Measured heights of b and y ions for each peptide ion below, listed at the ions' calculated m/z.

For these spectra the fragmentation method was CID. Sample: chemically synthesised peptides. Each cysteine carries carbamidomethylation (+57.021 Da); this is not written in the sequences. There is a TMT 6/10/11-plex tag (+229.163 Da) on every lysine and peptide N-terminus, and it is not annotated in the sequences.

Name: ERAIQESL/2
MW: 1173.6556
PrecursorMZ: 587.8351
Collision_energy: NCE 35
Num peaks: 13
219.134 70 y2
350.221 50 b4²⁺
359.213 100 b1
414.250 270 b5²⁺
476.235 30 y4
478.772 999 b6²⁺
515.314 70 b2
522.288 799 b7²⁺
699.435 100 b4
816.457 120 y7
827.494 130 b5
956.536 110 b6
1043.568 30 b7

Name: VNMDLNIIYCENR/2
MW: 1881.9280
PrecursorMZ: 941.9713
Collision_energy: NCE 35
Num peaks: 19
329.239 111 b1
443.282 166 b2
574.322 222 b3
578.235 111 y4
689.349 999 b4
741.298 222 y5
802.433 166 b5
854.383 166 y6
916.476 389 b6
967.467 111 y7
1029.560 333 b7
1081.510 222 y8
1142.644 333 b8
1194.594 777 y9
1305.707 166 b9
1309.620 166 y10
1440.661 111 y11
1554.704 278 y12
1708.824 55 b12

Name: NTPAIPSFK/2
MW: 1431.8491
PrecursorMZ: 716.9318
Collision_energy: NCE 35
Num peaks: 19
344.213 136 b1
376.276 59 y1
410.760 5 y5²⁺
445.261 235 b2
446.279 36 y6²⁺
523.344 50 y2
542.314 9 b3
545.329 23 y8²⁺
610.376 27 y3
613.351 258 b4
707.429 999 y4
726.435 203 b5
820.513 59 y5
823.488 5 b6
891.550 27 y6
910.520 18 b7
988.603 452 y7
1057.588 36 b8
1089.651 59 y8